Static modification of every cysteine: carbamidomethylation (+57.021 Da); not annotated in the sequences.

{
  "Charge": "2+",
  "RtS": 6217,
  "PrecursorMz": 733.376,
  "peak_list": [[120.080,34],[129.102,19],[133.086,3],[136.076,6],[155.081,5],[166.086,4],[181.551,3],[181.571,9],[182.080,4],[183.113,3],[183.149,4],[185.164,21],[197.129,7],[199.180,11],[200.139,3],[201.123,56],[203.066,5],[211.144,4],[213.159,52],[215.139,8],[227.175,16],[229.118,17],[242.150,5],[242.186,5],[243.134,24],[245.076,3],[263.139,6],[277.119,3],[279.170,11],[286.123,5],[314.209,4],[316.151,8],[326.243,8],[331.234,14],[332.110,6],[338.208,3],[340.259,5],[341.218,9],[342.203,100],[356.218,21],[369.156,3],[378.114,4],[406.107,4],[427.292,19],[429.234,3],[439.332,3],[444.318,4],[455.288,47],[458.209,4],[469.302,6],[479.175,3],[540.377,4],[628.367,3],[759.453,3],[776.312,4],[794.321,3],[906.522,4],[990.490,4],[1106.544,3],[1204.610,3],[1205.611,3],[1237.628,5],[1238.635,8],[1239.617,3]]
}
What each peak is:
- y3 +KAL, 331.234
- y4 +I, 444.318
- y7 +SEV, 759.453
- y8 +F, 906.522
- y11 +SDE, 1237.628
- b2 +DI, 229.118
- b3 +S, 316.151
- b7, 794.321
- y3-NH3, 314.209
- y4-NH3, 427.292
- b7-H2O, 776.312
- a2, 201.123
- internal SDE, 332.110
- internal EVI, 342.203
- internal SEVI, 429.234
- internal SDEF, 479.175
- F immonium, 120.080
Proposed peptide: DISDEFSEVIKAL
Match probability: 99%
Competing matches: none
Formula: C65H104N14O24
Intensity explained: 42%
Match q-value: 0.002
Observed mass: 1464.737 Da
Order not shown by the fragments: D1-I2, D4-E5, E8-V9, K11-L13

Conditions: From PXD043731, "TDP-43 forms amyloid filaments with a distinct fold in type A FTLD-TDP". The sample was sourced from Homo sapiens. enzyme=chymotrypsin. The measurements used Orbitrap Eclipse as the mass spectrometer and HCD for fragmentation.